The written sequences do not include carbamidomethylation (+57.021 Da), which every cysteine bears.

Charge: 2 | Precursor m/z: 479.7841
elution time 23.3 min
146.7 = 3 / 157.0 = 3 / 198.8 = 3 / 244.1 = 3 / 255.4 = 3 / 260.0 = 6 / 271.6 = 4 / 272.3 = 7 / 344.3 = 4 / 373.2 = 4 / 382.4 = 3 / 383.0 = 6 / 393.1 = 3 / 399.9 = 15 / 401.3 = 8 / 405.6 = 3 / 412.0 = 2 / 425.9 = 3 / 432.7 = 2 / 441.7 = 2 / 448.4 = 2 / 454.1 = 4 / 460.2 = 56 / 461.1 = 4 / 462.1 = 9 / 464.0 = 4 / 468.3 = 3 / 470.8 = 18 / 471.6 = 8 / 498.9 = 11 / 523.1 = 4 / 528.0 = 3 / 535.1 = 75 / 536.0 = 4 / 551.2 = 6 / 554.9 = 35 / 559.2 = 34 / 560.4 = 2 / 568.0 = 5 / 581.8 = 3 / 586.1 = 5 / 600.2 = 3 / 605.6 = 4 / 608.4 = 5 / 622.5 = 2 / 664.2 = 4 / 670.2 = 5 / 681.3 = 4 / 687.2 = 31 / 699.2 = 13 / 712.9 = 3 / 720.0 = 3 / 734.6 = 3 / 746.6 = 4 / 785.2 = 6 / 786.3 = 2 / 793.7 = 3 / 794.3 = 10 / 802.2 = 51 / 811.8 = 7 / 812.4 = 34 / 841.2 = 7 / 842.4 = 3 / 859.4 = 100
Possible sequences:
#1 VGDQVSLLK, secure, 99%
Monoisotopic mass: 957.5495 Da
Precursor mass error: +4.3 ppm
Protein match: Large ribosomal subunit assembly factor BipA (bipA, A0A2T5IRC9)
Location: 237-245
Organism: Trichococcus patagoniensis
Precursor neutral mass: 957.554 Da
Fragment ions: 157.0 b2; 244.1 a3; 260.0 y2; 373.2 y3; 383.0 b4-NH3; 399.9 b4; 460.2 y4; 461.1 y4 13C; 470.8 p-H2O++; 498.9 b5; 559.2 y5; 568.0 b6-H2O; 586.1 b6; 681.3 b7-H2O; 687.2 y6; 699.2 b7; 794.3 b8-H2O; 802.2 y7; 812.4 b8; 859.4 y8

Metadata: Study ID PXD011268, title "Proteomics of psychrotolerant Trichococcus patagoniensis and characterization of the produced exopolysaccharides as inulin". Taxon: Trichococcus patagoniensis. Sample conditions: strain: DSM 18806T; material: cells; treatment: growth at 0 °C; extract: French press lysate, in-gel tryptic digest; fraction: gel slice b. The digest was prepared with trypsin. Run on LTQ Orbitrap, fragmented with CID. Fragment masses are of low resolution, good to about 0.5 m/z.